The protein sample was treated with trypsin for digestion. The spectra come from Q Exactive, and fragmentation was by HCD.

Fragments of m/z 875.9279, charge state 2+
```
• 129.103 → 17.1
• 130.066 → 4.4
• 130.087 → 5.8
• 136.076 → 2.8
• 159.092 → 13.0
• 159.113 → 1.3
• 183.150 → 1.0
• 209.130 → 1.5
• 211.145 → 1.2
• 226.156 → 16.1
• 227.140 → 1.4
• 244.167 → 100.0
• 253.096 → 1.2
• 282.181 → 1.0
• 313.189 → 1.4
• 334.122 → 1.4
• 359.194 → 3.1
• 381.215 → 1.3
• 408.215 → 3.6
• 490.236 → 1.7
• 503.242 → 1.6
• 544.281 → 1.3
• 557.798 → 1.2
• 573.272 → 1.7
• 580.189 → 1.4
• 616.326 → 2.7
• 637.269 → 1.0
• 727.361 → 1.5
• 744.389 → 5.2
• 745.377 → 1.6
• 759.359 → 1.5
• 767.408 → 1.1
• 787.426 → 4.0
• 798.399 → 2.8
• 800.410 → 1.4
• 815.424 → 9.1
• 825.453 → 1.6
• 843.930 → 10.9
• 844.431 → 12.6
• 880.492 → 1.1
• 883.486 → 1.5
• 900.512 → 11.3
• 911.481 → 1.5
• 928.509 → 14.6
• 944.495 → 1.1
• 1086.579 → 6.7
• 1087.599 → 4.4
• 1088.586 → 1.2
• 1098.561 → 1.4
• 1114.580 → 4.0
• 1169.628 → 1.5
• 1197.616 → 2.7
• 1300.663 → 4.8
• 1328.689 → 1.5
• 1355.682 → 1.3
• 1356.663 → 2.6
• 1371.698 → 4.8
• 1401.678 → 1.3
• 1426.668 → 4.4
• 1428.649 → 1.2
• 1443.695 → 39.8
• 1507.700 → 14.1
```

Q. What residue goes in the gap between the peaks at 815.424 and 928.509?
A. Difference 113.085, in line with leucine or isoleucine (L/I) (residue mass 113.084).

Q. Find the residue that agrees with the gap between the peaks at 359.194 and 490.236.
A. The spacing of 131.042 matches methionine (M), whose residue mass is 131.040.

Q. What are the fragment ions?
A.
* 244.167 = y2 +PK
* 359.194 = y3 +D
* 490.236 = y4 +M
* 637.269 = y5 +M(ox)
* 503.242 = b4
* 616.326 = b5 +L
* 744.389 = b6 +Q
* 815.424 = b7 +A
* 408.215 = b7^2
* 928.509 = b8 +I
* 1114.580 = b9 +W
* 557.798 = b9^2
* 1507.700 = b12 +M(ox)MD
* 129.103 = y1-H2O
* 130.087 = y1-NH3
* 226.156 = y2-H2O
* 227.140 = y2-NH3
* 573.272 = y5-CH4SO
* 727.361 = b6-NH3
* 798.399 = b7-NH3
* 911.481 = b8-NH3
* 1443.695 = b12-CH4SO
* 787.426 = a7
* 900.512 = a8
* 843.930 = parent-CH4SO^2
* 313.189 = int LQA
* 334.122 = int WM(ox)
* 580.189 = int WM(ox)MD
* 159.092 = imm W
* 844.431 = parent-CH4SO^2 isotope

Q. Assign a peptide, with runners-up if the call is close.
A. RMNTLQAIWM(ox)MDPK [0.95]

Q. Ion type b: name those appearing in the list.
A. b4, b5, b6, b7, b8, b9 and b12.

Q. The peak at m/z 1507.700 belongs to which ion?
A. Ion: b12. m/z: 1507.700. Corresponds to the first 12 residues (RMNTLQAIWMMD), charge 1+.

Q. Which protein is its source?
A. Heat shock protein 75 kDa, mitochondrial (TRAP1, Q12931), residues 291 to 304.